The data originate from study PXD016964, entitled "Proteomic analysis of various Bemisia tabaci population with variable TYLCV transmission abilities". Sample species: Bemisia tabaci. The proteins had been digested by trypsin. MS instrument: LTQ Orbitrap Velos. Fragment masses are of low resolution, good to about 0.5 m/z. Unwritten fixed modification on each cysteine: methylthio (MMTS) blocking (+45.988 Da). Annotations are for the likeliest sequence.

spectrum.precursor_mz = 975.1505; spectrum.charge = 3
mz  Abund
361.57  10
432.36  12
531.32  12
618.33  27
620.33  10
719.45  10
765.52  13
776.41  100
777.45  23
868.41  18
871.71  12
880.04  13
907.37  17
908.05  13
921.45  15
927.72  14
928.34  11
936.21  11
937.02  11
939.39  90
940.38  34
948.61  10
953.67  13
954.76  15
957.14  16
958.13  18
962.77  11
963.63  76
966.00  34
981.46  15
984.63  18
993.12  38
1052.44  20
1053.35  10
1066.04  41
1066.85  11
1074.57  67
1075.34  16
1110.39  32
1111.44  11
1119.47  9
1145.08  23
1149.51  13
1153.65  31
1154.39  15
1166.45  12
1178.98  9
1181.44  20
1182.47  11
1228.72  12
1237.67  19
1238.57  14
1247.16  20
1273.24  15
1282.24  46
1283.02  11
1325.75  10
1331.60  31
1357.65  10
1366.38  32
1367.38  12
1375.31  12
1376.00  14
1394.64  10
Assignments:
y4 432.36
y5 531.32
y6 618.33
y7 719.45
y8 776.41
y9 939.39
y10 1052.44
y11 1166.45
y13 1394.64
y16++ 871.71
y17++ 907.37
b7 868.41
b8 981.46
b9 1110.39
b10 1181.44
b13++ 765.52
b16++ 936.21
b17++ 993.12
b18++ 1074.57
b20++ 1153.65
b23++ 1282.24
b24++ 1325.75
b25++ 1375.31
y9-H2O 921.45
b22-H2O++ 1237.67
b23-H2O++ 1273.24
y11-NH3 or y21-H2O++ 1149.51
b12 or b25-H2O++ 1366.38
y8 isotope 777.45
y9 isotope 940.38
y10 isotope 1053.35
b9 isotope 1111.44
b10 isotope 1182.47
Top candidate: DIQNHLFIEAGQYNNNLYGTSVASVR
Estimated confidence: 99%
Could also be: none in contention
Modifications: none | Elemental formula: C128H195N37O42 | Calculated monoisotopic mass: 2922.4260 Da | Error: +1.2 ppm | Intensity explained: 60% | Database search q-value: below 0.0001 | Measured neutral mass: 2922.430 Da